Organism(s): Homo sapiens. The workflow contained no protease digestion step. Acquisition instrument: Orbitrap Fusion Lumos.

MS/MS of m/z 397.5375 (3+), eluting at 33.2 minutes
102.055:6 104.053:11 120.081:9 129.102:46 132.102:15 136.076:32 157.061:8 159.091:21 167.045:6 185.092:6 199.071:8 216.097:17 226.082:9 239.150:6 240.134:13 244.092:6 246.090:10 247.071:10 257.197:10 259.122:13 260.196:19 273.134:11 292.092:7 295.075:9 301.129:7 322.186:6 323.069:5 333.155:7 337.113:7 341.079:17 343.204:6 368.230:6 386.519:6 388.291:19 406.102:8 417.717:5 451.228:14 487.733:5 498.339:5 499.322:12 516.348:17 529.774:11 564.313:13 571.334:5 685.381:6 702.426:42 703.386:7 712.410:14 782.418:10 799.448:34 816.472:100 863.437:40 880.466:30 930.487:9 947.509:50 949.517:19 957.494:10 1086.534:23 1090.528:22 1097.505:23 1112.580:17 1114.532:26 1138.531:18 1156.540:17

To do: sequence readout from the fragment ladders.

Precursor: m/z 397.5375; charge: 3+; neutral mass: 1189.591 Da.

y ladder, read from the C-terminal end, beginning with water plus a proton (19.018):
y1 132.102: +113.084 = L/I
y2 260.196: +128.094 = K
y3 388.291: +128.095 = K
y4 516.348: +128.057 = Q
y5 702.426: +186.078 = W
y6 816.472: +114.046 = N
y7 947.509: +131.037 = M
Final y -> MH+: 243.09 = a gap that may be D + Q, or E + N, or G + W (this step gives no order)

So far the sequence reads <gap 243.09>MNWQKKL, with masses in place of the unread parts. Leu and Ile weigh the same, so both are written L.

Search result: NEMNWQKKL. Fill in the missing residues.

- NE: calculated 243.086, observed 243.09
The peptide's calculated mass is 1189.591 Da.

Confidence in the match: very strong, 99%
Ion assignments: 816.472 is y6; 947.509 is y7; 702.426 is y5; 799.448 is y6-NH3; 159.091 is Imm-W; 260.196 is y2; 388.291 is y3; 216.097 is a2; 516.348 is y4; 132.102 is y1; 499.322 is y4-NH3; 529.774 is y8-H2O++; 104.053 is Imm-M; 930.487 is y7-NH3; 226.082 is b2-H2O; 343.204 is y5-NH3++; 102.055 is Imm-E; 244.092 is b2; 498.339 is y4-H2O; 571.334 is internal-WQKK